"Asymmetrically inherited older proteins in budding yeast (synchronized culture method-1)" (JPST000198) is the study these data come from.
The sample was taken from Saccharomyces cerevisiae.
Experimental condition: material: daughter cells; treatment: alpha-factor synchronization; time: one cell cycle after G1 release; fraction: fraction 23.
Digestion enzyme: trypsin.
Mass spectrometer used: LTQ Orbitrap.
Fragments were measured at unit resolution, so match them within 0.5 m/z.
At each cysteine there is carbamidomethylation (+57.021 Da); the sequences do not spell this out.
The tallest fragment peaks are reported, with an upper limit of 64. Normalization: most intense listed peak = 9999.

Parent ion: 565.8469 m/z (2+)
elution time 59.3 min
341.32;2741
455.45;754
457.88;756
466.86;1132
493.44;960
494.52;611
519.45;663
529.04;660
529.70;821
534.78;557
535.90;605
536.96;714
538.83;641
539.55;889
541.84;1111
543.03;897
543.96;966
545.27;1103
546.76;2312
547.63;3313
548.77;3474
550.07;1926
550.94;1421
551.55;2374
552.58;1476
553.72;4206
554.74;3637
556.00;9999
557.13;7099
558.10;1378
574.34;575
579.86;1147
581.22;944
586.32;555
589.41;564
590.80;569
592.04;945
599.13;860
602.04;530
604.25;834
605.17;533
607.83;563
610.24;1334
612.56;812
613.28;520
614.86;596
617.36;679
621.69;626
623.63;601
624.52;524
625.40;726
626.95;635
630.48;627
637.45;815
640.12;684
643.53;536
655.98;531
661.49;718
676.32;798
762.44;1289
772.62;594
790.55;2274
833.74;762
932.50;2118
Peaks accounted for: 341.32 (a4), 466.86 (y9++), 574.34 (y5), 661.49 (y6), 762.44 (y7), 932.50 (y9)
Likeliest peptide: VVVATSLNPPK[Label:13C(6)] (45%); alternatively something unlisted (55%)
Measured neutral mass: 1129.679 Da